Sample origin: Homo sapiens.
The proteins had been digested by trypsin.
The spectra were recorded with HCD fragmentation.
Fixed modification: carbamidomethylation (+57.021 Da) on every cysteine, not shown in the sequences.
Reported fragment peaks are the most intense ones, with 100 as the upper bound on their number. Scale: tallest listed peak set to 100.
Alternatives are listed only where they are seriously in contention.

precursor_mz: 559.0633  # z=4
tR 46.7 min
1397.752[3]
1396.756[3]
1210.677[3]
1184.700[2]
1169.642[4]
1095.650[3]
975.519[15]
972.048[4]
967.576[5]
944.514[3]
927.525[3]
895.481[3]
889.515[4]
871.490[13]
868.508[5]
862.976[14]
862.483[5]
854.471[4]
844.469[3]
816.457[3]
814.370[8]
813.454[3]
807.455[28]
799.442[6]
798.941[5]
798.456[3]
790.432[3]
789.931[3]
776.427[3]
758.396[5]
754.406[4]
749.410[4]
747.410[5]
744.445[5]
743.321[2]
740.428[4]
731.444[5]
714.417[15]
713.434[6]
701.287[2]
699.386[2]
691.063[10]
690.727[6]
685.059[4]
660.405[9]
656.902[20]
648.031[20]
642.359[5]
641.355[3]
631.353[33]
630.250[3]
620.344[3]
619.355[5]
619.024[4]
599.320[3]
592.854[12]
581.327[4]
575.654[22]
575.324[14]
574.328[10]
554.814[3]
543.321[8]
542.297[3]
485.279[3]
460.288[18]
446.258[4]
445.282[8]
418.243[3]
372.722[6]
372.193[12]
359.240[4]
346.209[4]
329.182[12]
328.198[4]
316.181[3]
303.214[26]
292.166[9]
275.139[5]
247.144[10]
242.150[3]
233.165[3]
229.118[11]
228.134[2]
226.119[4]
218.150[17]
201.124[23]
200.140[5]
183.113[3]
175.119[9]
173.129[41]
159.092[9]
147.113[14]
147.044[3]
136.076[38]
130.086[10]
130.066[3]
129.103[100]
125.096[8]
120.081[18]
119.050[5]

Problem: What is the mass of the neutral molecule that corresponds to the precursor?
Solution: 2232.224 Da, found by subtracting 1.00728 from the m/z and multiplying the difference by 4.

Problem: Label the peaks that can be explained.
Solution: y1-18 (129.103) | y1-17 (130.086) | imm. Y (136.076) | y1 (147.113) | imm. W (159.092) | y2-18 (200.140) | y2-17 (201.124) | y2 (218.150) | internal VQ (228.134) | internal EV (229.118) | internal LQ (242.150) | b2-17 (275.139) | b2 (292.166) | y3-18 (328.198) | y3-17 (329.182) | y3 (346.209) | y4 (445.282) | y9^2+ (543.321) | precursor-17^4+ (554.814) | y5 (574.328) | y14^3+ (581.327) | y10^2+ (592.854) | y15^3+ (619.024) | y15^3+ isotope (619.355) | b5 (620.344) | b10^2+ (631.353) | y16^3+ (648.031) | y11^2+ (656.902) | y17^3+ (690.727) | y17^3+ isotope (691.063) | y12^2+ (714.417) | y13-18^2+ (798.456) | y13-17^2+ (798.941) | y13-17^2+ isotope (799.442) | y13^2+ (807.455) | y7 (816.457) | y14-18^2+ (862.483) | y14-17^2+ (862.976) | y14^2+ (871.490) | b15^2+ (944.514) | y10 (1184.700)

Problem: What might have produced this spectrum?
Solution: YKSLQWDKVLRLEEVQAK (99%)